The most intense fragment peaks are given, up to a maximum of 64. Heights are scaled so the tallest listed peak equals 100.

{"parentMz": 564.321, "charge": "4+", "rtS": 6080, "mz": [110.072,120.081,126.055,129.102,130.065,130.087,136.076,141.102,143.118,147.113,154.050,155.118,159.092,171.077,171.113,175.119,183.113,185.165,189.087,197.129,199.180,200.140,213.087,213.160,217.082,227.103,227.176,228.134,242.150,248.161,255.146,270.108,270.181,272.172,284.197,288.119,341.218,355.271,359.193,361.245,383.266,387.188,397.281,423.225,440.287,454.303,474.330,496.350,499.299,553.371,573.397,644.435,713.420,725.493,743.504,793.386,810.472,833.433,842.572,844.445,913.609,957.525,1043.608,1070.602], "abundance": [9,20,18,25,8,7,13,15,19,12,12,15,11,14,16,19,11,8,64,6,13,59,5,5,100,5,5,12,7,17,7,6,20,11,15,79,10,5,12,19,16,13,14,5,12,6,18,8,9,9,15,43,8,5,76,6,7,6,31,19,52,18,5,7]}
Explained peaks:
175.119	y1 +R
272.172	y2 +P
499.299	y4 +NI
844.445	y6 +C[Carbamidomethyl]K[Carbamidomethyl]
957.525	y7 +I
228.134	b2 +NI
341.218	b3 +L
255.146	y2-NH3
200.140	a2
120.081	immonium F
Interpretation: NILGGTVFREPIIC[Carbamidomethyl]K[Carbamidomethyl]NIPR
P(correct): 0.40
Observed mass: 2253.255 Da

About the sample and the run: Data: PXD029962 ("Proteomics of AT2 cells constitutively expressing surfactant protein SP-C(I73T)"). This one is from Mus musculus. Proteolytic enzyme: trypsin. Fragment spectra were generated by HCD and measured on Q Exactive HF.